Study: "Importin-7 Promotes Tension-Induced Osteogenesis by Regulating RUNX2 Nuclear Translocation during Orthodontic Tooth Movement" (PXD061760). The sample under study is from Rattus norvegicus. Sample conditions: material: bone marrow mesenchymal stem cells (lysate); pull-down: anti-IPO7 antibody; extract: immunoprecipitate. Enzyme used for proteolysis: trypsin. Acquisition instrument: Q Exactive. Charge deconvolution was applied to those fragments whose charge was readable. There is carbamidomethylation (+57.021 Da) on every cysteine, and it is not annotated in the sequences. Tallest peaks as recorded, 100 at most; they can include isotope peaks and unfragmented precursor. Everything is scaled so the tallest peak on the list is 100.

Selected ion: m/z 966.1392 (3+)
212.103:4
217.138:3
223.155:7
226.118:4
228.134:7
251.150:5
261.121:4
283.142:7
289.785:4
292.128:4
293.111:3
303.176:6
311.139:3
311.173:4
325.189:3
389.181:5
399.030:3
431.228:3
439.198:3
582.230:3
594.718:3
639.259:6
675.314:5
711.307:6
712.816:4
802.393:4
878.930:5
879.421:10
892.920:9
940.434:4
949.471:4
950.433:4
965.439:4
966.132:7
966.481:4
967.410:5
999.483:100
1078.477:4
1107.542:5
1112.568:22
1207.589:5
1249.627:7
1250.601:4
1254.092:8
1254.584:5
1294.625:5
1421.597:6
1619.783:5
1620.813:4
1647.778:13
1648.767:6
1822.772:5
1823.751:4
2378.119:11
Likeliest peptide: FNKEQQNAFYEILHLPNLNEEQR + a sodium ion in place of a proton (+21.982 Da) (site open) [tentative, 40%]; else other [tentative, 60%]
Precursor neutral mass: 2895.396 Da
Peaks accounted for: PN internal = 212.103 | LH-CO internal = 223.155 | NL internal = 228.134 | LH internal = 251.150 | FY-CO internal = 283.142 | y2 = 303.176 | FY internal = 311.139 | LPN internal = 325.189 | y5 = 675.314 | b11^2+ = 711.307 | b14^2+ = 892.920 | b15^2+ = 949.471 | parent^3+ = 966.132 | y8 = 999.483 | b9 = 1107.542 | y9 = 1112.568 | y10 = 1249.627 | y20^2+ = 1254.092 | y20^2+ M+1 = 1254.584 | b11 = 1421.597 | a13 = 1619.783 | b13 = 1647.778 | y19 = 2378.119